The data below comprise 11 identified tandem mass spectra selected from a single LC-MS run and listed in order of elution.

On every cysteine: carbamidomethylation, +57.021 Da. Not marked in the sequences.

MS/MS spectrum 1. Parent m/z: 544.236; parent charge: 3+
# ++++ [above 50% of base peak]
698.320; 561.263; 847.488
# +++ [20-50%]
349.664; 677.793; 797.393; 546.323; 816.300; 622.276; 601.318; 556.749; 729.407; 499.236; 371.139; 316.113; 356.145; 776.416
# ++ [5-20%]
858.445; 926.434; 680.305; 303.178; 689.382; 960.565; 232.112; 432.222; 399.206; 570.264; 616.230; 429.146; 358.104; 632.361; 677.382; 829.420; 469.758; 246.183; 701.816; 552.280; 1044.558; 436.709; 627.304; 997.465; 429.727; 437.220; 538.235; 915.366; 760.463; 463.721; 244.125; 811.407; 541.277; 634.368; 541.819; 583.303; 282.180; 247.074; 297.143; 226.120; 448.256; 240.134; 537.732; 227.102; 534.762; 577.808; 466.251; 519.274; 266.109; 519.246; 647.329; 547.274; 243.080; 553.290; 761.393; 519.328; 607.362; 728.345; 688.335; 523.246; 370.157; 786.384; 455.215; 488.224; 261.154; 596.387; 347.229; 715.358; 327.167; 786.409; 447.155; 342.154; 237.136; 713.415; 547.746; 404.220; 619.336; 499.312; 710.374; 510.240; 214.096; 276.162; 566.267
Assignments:
232.11  a2
237.14  internal VH
243.08  b2-NH3
247.07  internal MD
303.18  y2
316.11  internal DAE
349.66  y5++
370.16  b3-H2O
371.14  b3-NH3
399.21  y6++
432.22  y3
447.16  internal MDAE
455.22  y7-NH3++
463.72  y7++
499.24  y8++
538.24  parent-H2O+++
547.75  y9-H2O++
556.75  y9++
561.26  y4
616.23  b5-H2O
622.28  y10++
677.79  y11-NH3++
680.31  y5-H2O
698.32  y5
797.39  y6
816.30  b7-H2O
915.37  b8-H2O
926.43  y7
997.47  y8
Peptide call: QMQMDAEVHEEQR
Estimated confidence: confident, 99%
Also possible: none
Chemical formula: C64H103N21O25S2
Monoisotopic mass: 1629.6875 Da
Stretches of unproven order: Q1-Q3, Q12-R13

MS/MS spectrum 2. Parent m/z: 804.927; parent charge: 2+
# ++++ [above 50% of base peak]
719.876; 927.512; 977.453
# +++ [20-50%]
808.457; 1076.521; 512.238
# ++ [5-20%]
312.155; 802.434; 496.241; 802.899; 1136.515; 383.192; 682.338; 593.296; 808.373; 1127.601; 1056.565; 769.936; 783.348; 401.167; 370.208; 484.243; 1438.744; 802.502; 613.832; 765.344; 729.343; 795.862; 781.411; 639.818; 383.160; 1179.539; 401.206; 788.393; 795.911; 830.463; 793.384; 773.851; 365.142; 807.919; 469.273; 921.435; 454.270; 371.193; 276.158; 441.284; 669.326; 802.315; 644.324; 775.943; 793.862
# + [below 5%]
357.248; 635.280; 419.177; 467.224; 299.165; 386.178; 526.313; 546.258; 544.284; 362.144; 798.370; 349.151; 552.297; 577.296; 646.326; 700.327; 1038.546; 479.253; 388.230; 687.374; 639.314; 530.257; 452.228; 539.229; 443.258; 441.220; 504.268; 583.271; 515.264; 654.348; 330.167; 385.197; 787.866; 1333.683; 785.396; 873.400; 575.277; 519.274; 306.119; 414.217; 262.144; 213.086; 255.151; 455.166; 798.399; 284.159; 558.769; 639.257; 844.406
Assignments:
312.16  internal VPD
383.19  b4
512.24  internal PDVAE
613.83  y11++
654.35  a7
682.34  b7
719.88  y13++
795.91  parent-H2O++
830.46  y7
927.51  y8
1038.55  y9-H2O
1056.57  y9
1127.60  y10
1438.74  y13
Peptide call: AVPDVAEPPSKEELK
Estimated confidence: probable, 90%
Also possible: none
Chemical formula: C71H117N17O25
Monoisotopic mass: 1607.8407 Da
Stretches of unproven order: A1-V2, P3-D4, P9-K15

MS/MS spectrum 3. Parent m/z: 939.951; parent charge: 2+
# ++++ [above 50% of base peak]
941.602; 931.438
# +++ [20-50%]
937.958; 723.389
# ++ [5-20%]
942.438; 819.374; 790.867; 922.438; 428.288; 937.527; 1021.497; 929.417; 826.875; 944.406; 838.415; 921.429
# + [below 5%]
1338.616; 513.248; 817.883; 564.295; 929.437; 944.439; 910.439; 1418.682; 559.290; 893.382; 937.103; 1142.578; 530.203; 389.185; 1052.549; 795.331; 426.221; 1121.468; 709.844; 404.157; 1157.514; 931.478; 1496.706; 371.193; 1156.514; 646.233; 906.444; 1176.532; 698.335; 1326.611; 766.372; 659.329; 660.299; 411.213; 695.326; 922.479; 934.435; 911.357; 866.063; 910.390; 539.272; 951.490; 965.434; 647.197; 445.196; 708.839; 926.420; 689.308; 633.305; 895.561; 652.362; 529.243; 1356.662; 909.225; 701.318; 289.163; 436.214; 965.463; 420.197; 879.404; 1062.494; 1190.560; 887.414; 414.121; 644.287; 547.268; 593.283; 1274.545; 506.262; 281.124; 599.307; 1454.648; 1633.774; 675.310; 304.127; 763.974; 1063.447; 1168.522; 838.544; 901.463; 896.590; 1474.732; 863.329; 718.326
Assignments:
289.16  y2
426.22  y3
436.21  b5-NH3
513.25  y4
723.39  y6
790.87  y15++
819.37  y16++
838.42  y7
910.39  b10-H2O
911.36  b10-NH3
931.44  parent-NH3++
951.49  y8
1052.55  y9
1156.51  b12
1157.51  b12 M+1
Peptide call: QLGPGSGDDTLDPLSHNR
Estimated confidence: confident, 99%
Also possible: none
Chemical formula: C77H123N25O30
Monoisotopic mass: 1877.8868 Da
Stretches of unproven order: Q1-L2, P4-D9, P13-L14, N17-R18

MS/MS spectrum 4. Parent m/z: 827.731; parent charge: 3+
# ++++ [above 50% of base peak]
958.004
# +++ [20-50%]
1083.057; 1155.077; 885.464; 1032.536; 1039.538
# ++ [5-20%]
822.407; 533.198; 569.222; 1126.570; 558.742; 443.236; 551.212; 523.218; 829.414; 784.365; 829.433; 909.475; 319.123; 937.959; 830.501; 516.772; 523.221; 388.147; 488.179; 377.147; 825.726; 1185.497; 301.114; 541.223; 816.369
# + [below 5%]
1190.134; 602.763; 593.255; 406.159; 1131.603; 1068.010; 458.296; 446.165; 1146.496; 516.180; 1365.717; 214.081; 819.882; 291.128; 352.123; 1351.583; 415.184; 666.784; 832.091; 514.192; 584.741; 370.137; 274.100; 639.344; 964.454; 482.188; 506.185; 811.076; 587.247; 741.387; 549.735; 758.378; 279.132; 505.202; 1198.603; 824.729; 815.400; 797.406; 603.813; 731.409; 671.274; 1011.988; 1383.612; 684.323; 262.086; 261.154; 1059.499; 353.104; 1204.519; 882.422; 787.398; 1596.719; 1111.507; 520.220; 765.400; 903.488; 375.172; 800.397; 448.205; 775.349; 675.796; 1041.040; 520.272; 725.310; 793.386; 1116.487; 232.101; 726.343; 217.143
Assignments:
375.17  internal LM(ox)N
443.24  y8++
458.30  y4
516.77  y9++
523.22  b9++
549.74  b10-H2O++
558.74  b10++
593.26  b11-H2O++
666.78  b12-H2O++
671.27  b6
675.80  b12++
784.37  b7
885.46  y8
1032.54  y9
1116.49  b10
1131.60  y10
1185.50  b11-H2O
1365.72  y12
1596.72  b14
Peptide call: HVSDTMLM(ox)NASFVFPDNTPLTK
Estimated confidence: probable, 90%
Also possible: none
Chemical formula: C109H169N27O35S2
Monoisotopic mass: 2480.1716 Da
Stretches of unproven order: H1-M6, M8-N9, S11-F12, P15-T18, P19-K22

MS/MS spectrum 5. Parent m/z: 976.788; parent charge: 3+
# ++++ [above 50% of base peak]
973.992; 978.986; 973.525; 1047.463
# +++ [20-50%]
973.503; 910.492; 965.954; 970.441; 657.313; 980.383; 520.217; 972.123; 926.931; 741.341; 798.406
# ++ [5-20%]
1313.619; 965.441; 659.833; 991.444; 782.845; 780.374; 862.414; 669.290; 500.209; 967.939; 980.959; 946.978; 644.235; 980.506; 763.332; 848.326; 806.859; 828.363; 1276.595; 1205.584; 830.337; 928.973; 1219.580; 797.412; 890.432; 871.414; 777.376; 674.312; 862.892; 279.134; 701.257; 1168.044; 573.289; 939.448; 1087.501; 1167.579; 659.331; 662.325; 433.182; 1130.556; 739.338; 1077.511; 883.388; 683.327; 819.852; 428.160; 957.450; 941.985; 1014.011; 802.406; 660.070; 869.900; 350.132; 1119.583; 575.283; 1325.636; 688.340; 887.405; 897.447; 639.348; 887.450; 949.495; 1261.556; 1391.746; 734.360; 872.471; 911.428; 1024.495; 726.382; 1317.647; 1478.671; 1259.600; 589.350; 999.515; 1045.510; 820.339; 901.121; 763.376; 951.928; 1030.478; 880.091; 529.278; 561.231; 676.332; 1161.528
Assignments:
589.35  y5
659.33  y11++
674.31  b12-H2O++
683.33  b12++
862.89  b15++
926.93  b16++
951.93  y16-H2O++
991.44  b17++
1030.48  y17-NH3++
1047.46  b18-NH3++
1261.56  b22-H2O++
1317.65  y11
Peptide call: DQHEASALRDELDMLQEENDSILEK
Estimated confidence: probable, 90%
Also possible: none
Chemical formula: C120H194N34O49S
Monoisotopic mass: 2927.3455 Da
Stretches of unproven order: D1-L12, D13-M14, E18-D20, S21-K25

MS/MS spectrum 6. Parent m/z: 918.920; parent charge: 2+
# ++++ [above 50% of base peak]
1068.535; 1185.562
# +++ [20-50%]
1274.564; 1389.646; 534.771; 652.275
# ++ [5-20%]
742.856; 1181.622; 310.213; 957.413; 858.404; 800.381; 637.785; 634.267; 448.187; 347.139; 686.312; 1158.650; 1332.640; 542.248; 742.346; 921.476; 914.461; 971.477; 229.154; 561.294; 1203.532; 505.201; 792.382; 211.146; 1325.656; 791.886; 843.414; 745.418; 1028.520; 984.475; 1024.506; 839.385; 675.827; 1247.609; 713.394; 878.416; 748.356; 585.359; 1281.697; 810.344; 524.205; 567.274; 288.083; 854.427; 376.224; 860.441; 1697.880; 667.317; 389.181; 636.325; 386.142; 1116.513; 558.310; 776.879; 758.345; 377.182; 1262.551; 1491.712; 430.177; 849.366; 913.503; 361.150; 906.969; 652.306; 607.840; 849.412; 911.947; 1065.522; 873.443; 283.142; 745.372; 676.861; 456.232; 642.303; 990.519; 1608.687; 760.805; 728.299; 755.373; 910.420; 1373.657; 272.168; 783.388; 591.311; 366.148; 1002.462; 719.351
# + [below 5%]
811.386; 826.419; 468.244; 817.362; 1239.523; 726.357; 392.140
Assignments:
211.15  y2-H2O
229.15  y2
283.14  b3-CH4SO
347.14  b3
376.22  y3
389.18  internal GFPS
430.18  b4-H2O
448.19  b4
505.20  b5
634.27  b6-H2O
652.28  b6
910.42  parent-NH3++
1185.56  y10
1332.64  y11
1389.65  y12
1608.69  b14
Peptide call: M(ox)AQTGFPSMDLEHFPI
Estimated confidence: probable, 90%
Also possible: none
Chemical formula: C82H121N19O25S2
Monoisotopic mass: 1835.8222 Da
Stretches of unproven order: M1-Q3, P7-H13, P15-I16

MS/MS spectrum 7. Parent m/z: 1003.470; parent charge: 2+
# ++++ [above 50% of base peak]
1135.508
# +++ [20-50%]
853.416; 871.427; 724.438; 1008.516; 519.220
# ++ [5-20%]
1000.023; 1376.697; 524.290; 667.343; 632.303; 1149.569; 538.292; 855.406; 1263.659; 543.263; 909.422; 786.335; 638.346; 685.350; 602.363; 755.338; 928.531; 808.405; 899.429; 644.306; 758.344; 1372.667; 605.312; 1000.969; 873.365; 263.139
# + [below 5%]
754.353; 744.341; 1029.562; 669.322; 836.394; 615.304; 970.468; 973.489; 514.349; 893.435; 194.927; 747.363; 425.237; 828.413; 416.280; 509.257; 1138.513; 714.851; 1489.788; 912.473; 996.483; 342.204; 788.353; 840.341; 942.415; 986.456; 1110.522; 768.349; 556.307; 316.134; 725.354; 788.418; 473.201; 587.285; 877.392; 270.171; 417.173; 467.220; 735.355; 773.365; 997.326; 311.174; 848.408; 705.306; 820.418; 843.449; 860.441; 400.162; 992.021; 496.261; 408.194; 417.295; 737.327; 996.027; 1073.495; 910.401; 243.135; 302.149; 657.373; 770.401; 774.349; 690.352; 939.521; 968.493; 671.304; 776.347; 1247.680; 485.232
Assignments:
263.14  y2
417.17  internal EWT
467.22  b4-H2O
485.23  b4
671.30  b5
754.35  b6-H2O
755.34  b6-NH3
853.42  b7-H2O
871.43  b7
909.42  y10
968.49  b8
1135.51  y12
Peptide call: QNIEWTVPEGGGGPAYSLM
Estimated confidence: probable, 90%
Also possible: none
Chemical formula: C89H132N22O29S
Monoisotopic mass: 2004.9251 Da
Stretches of unproven order: Q1-E4, T6-V7, G10-S17, L18-M19

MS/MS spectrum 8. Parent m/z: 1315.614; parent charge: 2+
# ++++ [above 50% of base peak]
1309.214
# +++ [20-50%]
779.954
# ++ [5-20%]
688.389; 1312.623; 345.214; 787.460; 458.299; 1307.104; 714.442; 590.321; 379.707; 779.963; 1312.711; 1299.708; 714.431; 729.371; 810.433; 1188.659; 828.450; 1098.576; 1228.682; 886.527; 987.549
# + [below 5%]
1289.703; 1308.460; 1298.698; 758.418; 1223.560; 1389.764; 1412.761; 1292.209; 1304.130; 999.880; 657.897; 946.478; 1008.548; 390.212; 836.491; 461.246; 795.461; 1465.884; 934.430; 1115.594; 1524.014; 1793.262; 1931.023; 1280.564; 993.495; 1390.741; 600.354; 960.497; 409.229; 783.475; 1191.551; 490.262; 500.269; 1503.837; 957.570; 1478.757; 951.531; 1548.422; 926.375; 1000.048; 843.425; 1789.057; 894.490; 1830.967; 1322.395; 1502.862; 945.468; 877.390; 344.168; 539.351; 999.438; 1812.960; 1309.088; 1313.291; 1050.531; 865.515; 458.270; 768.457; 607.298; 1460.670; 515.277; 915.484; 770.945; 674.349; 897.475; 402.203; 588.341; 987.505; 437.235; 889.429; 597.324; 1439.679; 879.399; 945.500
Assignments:
390.21  y3
461.25  y4
597.32  b6-H2O
877.39  b8
934.43  y8
999.44  y17-H2O++
1191.55  b11
1223.56  y21++
1307.10  parent-NH3++
1439.68  y12
Peptide call: ALSETLDM(ox)NSLLNMFADWTASQR
Estimated confidence: probable, 90%
Also possible: none
Chemical formula: C112H176N30O39S2
Monoisotopic mass: 2629.2152 Da
Stretches of unproven order: A1-L2, S3-M8, N9-L11, L12-F15, A16-T19, S21-R23

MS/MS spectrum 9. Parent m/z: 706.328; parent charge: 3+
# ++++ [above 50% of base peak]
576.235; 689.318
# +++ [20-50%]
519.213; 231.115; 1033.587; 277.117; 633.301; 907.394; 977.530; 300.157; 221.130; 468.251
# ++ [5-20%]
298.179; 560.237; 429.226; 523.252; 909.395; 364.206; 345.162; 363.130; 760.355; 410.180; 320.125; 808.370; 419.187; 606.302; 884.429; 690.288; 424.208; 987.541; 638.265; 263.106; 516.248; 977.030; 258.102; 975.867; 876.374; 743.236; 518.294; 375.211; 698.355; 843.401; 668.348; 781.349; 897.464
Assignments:
277.12  b2
345.16  y6++
519.21  y4
576.24  y5
689.32  y6
760.36  y7
808.37  b7-H2O
907.39  y8
Peptide call: EFFATMVVDAVM(ox)AIGNDDR
Estimated confidence: probable, 90%
Also possible: none
Chemical formula: C91H141N23O31S2
Monoisotopic mass: 2115.9605 Da
Stretches of unproven order: E1-F2, F3-V11, N16-R19

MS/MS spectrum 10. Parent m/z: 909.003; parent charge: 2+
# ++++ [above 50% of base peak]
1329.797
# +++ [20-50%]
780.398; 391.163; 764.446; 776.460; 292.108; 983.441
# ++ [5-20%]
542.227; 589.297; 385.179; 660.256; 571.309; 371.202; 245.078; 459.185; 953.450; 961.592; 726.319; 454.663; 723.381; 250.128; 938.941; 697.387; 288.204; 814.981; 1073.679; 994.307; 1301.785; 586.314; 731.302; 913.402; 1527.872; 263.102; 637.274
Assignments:
288.20  y2
764.45  y13++
776.46  y6
814.98  y14++
1073.68  y9
1301.79  y11
1527.87  y13
Peptide call: STTPEEVLAIFLVELR
Estimated confidence: probable, 90%
Also possible: none
Chemical formula: C83H137N19O26
Monoisotopic mass: 1815.9982 Da
Stretches of unproven order: S1-T2, P4-E5, E6-V7, L8-I10, F11-E14, L15-R16

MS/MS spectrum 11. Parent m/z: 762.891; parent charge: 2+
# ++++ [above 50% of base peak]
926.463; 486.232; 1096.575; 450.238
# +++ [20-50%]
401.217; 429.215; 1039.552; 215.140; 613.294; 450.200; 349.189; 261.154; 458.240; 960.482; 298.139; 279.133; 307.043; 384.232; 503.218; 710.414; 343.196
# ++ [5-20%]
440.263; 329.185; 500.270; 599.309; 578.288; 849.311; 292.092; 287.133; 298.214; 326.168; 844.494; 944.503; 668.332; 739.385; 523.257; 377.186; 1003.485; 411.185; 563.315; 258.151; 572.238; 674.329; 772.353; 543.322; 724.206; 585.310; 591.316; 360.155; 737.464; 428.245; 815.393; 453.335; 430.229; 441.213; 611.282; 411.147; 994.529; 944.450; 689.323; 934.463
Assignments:
349.19  y3
401.22  a4
429.22  b4
450.24  y4
458.24  a5
486.23  b5
563.32  y5
599.31  b6
668.33  b7-H2O
815.39  b8
926.46  y8
944.45  b9-H2O
1039.55  y9
1096.58  y10
Peptide call: (pyro)-QGFLGLSEFITAMK
Estimated confidence: confident, 99%
Also possible: none
Chemical formula: C71H109N15O20S
Monoisotopic mass: 1523.7694 Da
Stretches of unproven order: Q1-L4, S7-E8, A12-K14

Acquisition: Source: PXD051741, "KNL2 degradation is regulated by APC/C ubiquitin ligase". Taxon: Arabidopsis thaliana. Sample conditions: extract: IgG bead affinity purification, in-gel tryptic digest. Peptides were produced with trypsin as the protease. Instrument used: maXis.